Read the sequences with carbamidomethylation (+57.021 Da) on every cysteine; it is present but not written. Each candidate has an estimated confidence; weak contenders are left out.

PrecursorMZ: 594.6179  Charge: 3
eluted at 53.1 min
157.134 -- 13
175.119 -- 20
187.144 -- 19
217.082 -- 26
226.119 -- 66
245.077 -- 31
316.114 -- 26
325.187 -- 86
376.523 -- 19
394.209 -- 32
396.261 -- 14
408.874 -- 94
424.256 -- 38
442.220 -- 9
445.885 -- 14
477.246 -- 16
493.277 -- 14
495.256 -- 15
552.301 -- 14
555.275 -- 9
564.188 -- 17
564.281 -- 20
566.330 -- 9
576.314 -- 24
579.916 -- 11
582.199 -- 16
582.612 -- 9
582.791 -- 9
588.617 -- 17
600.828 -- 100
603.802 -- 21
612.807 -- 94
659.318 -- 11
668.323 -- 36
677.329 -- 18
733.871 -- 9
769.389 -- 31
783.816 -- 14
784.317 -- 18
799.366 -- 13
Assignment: DEAIEPPFSAEQLRR and an aluminium ion in place of three protons (+23.958 Da), position not fixed by the fragments (0.40)
Observed mass: 1780.832 Da
Ion assignments: 600.828 (y10++), 668.323 (y11-H2O++), 245.077 (b2), 769.389 (y13++), 217.082 (a2), 316.114 (b3), 175.119 (y1), 677.329 (y11++), 564.188 (b5-H2O), 588.617 (precursor-H2O+++), 582.199 (b5), 552.301 (y9++), 733.871 (y12++)

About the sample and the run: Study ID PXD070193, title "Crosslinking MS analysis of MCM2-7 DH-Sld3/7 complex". The sample analysed here came from Saccharomyces cerevisiae. Crosslinking mass spectrometry was used to check the 3D organisation of the phosphorylated MCM2-7 double hexamer bound to Sld3-Sld7, especially the flexible Sld3/7 regions, in support of cryo-EM models. A single BS3-crosslinked preparation was digested and fractionated by size exclusion chromatography, and each fraction was analysed by LC-MS/MS, with some fractions injected twice. Experimental condition: run type: fraction series; material: purified MCM2-7 double hexamer-Sld3/Sld7 protein complex; treatment: BS3 crosslinking; dose: 5 mM BS3; extract: tryptic peptides, size exclusion enriched crosslinked peptides; fraction: SEC fraction 10. The protein sample was treated with trypsin for digestion. These spectra were measured on Orbitrap Fusion Lumos.